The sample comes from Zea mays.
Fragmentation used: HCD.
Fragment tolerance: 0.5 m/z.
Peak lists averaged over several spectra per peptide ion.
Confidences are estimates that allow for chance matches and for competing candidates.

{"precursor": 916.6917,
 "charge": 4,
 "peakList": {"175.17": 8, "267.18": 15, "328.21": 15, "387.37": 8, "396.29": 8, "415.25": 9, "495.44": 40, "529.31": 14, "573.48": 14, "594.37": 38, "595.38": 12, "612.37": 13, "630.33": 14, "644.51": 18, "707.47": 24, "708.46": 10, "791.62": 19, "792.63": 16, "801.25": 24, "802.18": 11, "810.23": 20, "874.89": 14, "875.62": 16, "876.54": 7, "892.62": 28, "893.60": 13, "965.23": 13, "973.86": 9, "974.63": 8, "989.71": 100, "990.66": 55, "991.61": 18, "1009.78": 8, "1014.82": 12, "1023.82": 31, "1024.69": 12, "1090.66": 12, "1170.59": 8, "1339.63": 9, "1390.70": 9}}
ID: HEEVVIGQYDGYKDDPTVPDDSNTPTFASVVLR, 99%
PTMs: none
Chemical formula: C161H243N41O57
Explained intensity: 72%
Cleavages seen: 17 of 32
Peak labels:
175.17 y1
267.18 b2
387.37 y3
396.29 b3
495.44 b4 or y9++
573.48 y5
594.37 b5
595.38 b5 iso1
644.51 y6
707.47 b6
708.46 b6 iso1
791.62 y7
810.23 y15++
874.89 b15++
892.62 y8
893.60 y8 iso1
965.23 b17-H2O++
973.86 b17++
989.71 y9
990.66 y9 iso1
1023.82 b18++
1090.66 y10
1170.59 b10
1390.70 b12